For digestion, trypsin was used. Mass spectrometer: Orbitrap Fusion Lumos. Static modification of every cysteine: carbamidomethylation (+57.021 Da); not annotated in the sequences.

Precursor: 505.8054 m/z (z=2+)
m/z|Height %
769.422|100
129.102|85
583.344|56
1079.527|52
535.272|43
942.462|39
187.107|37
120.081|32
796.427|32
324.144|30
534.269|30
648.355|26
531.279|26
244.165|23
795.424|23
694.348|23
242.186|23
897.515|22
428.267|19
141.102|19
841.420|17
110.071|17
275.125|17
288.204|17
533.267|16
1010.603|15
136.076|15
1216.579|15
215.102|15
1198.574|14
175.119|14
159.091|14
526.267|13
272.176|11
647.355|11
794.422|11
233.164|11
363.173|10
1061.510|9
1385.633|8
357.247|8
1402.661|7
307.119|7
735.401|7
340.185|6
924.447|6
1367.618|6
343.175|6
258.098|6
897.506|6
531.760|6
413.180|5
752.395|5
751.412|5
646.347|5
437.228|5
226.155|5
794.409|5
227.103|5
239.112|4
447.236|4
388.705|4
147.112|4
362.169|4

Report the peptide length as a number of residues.
It has 8 residues.

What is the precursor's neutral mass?
With 1.00728 as the proton mass, (m/z − 1.00728) × 2 = 1009.596 Da.

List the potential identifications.
LKWPELPK (0.99)

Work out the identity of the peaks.
129.10 y(1)-H2O | 147.11 y(1) | 159.09 imm W | 226.16 y(2)-H2O | 242.19 b(2) | 244.17 y(2) | 340.19 int(PEL) | 357.25 y(3) | 413.18 int(WPE) | 428.27 b(3) | 526.27 int(WPEL) | 583.34 y(5) | 751.41 y(6)-H2O | 752.40 y(6)-NH3 | 769.42 y(6) | 897.52 y(7) | 1010.60 precursor

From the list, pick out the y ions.
y1, y2, y3, y5, y6 and y7.

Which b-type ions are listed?
b2 and b3.